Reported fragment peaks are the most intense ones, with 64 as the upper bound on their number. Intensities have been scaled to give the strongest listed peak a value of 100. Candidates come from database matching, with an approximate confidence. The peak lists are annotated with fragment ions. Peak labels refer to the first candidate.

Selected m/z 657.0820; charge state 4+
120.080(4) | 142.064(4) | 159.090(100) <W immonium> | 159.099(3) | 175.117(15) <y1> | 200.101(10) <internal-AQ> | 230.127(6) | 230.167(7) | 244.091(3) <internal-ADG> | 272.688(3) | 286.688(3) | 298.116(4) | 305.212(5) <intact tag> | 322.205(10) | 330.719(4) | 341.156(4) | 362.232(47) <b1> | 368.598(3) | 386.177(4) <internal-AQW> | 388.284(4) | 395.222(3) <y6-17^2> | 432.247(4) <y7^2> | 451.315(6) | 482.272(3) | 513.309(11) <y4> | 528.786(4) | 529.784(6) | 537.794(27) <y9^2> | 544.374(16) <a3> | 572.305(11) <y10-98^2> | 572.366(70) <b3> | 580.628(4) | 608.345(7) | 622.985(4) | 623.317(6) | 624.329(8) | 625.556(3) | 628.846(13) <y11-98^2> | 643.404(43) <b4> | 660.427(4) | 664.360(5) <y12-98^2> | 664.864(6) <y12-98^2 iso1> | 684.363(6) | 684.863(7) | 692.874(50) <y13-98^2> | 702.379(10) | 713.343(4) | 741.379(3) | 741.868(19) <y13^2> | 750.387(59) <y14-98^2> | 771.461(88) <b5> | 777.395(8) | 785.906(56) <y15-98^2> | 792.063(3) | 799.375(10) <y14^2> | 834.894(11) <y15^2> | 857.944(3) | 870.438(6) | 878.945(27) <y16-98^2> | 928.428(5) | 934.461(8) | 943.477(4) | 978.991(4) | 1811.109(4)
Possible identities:
  (tmtpro)-GPIAQWADGAIS(ph)PNGHRPQLR: 99%
Mods: a TMTpro tag on the N-terminus and phosphorylation on S12
Elemental formula: C106[13C]7H179N34[15N]2O34P
Matched intensity: 79%
Observed mass: 2624.299 Da

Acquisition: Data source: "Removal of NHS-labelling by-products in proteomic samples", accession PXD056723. The study's record names Homo sapiens and Bos taurus. Conditions of this sample: strain: Expi293; material: cell line tryptic peptides; treatment: pooled quench conditions; extract: phosphopeptide enriched (Zr IMAC); pooled channels: Tris, hydroxylamine, methylamine quench. The proteins were cleaved with trypsin. The measurements used Orbitrap Ascend as the mass spectrometer and HCD for fragmentation.